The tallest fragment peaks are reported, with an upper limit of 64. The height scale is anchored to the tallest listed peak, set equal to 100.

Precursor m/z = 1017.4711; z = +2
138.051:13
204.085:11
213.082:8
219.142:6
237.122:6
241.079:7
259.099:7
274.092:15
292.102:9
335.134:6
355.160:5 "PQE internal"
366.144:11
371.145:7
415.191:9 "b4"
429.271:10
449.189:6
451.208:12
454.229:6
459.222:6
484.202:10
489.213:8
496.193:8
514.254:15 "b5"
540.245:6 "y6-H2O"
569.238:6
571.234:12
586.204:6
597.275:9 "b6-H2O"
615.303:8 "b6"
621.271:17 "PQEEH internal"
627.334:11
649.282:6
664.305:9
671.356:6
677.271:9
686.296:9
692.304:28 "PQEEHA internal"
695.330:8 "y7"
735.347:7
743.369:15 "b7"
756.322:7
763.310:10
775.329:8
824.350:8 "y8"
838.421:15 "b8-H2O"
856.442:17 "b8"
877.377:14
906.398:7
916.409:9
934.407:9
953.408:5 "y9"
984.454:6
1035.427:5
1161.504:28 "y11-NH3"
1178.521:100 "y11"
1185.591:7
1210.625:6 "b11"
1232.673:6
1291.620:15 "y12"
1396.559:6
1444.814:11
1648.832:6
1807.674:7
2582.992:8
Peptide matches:
1) GVEEVTQIPQEEHAANGPE (prob. 90%)
Mods: none
Formula: C85H132N24O34
Theoretical neutral mass: 2032.9338 Da
Error: -3.0 ppm
Explained intensity: 46%
Cleavages seen: 8 of 18
Organism: Homo sapiens
Neutral mass: 2032.928 Da

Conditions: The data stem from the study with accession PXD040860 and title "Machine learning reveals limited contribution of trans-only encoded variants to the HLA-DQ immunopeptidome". organism=Homo sapiens. Sample conditions: run type: fraction series; strain: IHW09031; material: HLA-homozygous B lymphoblastoid cells; medium: RPMI with 15% fetal bovine serum and sodium pyruvate; extract: HLA-DQ-bound peptides (SPVL3 antibody affinity eluate); fraction: RP-HPLC fraction 18. No enzymatic digestion preceded the measurement of these peptides. Measured on TripleTOF 5600.